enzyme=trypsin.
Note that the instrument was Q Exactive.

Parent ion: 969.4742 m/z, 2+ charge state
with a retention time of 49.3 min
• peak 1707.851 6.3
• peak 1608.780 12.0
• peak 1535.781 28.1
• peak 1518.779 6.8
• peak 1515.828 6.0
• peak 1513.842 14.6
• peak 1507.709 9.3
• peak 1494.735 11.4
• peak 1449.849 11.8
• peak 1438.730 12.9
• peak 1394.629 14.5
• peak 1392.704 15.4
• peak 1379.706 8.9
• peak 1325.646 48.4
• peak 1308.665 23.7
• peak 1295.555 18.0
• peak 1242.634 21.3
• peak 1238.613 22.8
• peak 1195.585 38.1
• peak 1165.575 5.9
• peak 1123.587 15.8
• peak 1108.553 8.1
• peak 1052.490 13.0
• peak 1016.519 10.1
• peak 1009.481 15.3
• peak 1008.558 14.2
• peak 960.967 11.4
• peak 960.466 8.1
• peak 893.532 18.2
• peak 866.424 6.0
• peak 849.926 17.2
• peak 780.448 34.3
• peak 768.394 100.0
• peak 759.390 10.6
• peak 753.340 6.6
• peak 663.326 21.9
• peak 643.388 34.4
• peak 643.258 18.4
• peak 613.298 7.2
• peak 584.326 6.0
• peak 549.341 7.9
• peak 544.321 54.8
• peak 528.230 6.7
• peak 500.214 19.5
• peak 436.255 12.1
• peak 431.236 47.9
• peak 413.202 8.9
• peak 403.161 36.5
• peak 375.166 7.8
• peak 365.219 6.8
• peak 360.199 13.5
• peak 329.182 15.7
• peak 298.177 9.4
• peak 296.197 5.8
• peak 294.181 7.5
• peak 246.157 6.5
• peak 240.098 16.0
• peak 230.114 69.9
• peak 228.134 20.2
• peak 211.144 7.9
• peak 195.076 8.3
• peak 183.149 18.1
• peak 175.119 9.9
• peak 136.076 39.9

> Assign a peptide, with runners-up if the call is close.
[Gln->pyro-Glu]-QQYPLSDDDLHVIANAR
Reliability: 99%

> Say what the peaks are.
768.394 -> y(14)^2, 544.321 -> y(5), 1325.646 -> y(12), 431.236 -> y(4), 136.076 -> immonium Y, 403.161 -> b(3), 643.388 -> y(6), 780.448 -> y(7), 1535.781 -> y(14), 1238.613 -> y(11), 663.326 -> y(12)^2, 500.214 -> b(4), 643.258 -> int(PLSDDD), 893.532 -> y(8), 183.149 -> int(PL-28), 1295.555 -> b(11), 849.926 -> y(15)^2, 240.098 -> b(2), 1123.587 -> y(10), 1394.629 -> b(12), 1008.558 -> y(9), 360.199 -> y(3), 1438.730 -> y(13), 960.967 -> p-17^2, 759.390 -> y(14)-18^2, 175.119 -> y(1), 298.177 -> int(PLS), 1507.709 -> b(13), 413.202 -> int(PLSD), 960.466 -> p-18^2, 211.144 -> int(PL), 375.166 -> a(3), 613.298 -> b(5), 528.230 -> int(PLSDD), 246.157 -> y(2)
Further peaks fit a co-eluting peptide: TQVNNAISVDETDIAAFK (2+, m/z 968.49): 230.114 -> b(2), 294.181 -> y(2), 329.182 -> b(3), 365.219 -> y(3), 436.255 -> y(4), 549.341 -> y(5), 1009.481 -> y(9), 1108.553 -> y(10), 1195.585 -> y(11), 1308.665 -> y(12), 1379.706 -> y(13)